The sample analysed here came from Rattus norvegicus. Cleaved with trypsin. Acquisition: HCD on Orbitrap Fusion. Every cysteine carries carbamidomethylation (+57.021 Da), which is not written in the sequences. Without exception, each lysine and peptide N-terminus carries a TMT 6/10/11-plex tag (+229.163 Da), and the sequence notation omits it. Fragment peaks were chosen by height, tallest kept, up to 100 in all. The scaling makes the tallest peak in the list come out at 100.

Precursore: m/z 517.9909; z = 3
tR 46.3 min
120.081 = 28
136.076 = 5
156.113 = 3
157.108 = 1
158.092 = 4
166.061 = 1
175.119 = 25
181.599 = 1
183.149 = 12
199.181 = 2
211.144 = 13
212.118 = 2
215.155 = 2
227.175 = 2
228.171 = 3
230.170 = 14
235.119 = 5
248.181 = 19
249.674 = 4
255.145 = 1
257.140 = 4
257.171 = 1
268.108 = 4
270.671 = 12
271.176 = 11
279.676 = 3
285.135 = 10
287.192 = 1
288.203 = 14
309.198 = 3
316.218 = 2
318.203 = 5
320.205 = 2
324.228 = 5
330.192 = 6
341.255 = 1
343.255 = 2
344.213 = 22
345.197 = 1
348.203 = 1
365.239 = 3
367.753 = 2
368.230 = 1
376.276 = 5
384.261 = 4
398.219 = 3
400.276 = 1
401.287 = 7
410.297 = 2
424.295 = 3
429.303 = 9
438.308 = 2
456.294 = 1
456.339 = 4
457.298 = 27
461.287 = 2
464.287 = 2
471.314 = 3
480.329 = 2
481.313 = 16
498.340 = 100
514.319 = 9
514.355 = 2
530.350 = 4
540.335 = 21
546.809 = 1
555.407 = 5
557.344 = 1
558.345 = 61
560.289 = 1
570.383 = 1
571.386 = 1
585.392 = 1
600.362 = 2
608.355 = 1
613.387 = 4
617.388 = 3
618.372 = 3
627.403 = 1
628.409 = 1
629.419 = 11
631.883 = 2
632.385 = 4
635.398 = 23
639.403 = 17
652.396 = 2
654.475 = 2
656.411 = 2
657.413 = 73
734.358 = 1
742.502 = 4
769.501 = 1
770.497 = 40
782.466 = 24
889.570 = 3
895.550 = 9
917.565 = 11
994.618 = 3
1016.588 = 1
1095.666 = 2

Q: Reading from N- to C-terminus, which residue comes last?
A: Arginine (R).

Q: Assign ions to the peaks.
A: 120.081: F immonium, 157.108: y(1)-H2O, 158.092: y(1)-NH3, 175.119: y(1), 183.149: internal-PL-CO, 199.181: internal-LL-CO, 211.144: internal-PL, 227.175: internal-LL, 230.170: intact tag, 235.119: internal-HP, 249.674: y(4)++, 257.140: internal-FH-CO, 271.176: y(2)-NH3, 285.135: internal-FH, 288.203: y(2), 316.218: a(1), 318.203: y(5)++, 324.228: internal-PLL, 344.213: b(1), 348.203: internal-HPL, 384.261: y(3)-NH3, 398.219: internal-IFH, 401.287: y(3), 429.303: a(2), 457.298: b(2), 461.287: internal-HPLL, 480.329: y(4)-H2O, 481.313: y(4)-NH3, 498.340: y(4), 530.350: a(3), 540.335: b(3)-H2O, 558.345: b(3), 618.372: y(5)-NH3, 629.419: a(4), 635.398: y(5), 639.403: b(4)-H2O, 657.413: b(4), 742.502: a(5), 770.497: b(5), 782.466: y(6), 889.570: a(6), 895.550: y(7), 917.565: b(6), 994.618: y(8), 1095.666: y(9)

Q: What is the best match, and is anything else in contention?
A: NITVIFHPLLR (prob. 99%)

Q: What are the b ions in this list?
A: b1, b2, b3, b4, b5 and b6.

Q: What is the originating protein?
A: Exocyst complex component 4 (Exoc4, Q62824), residues 496 to 506.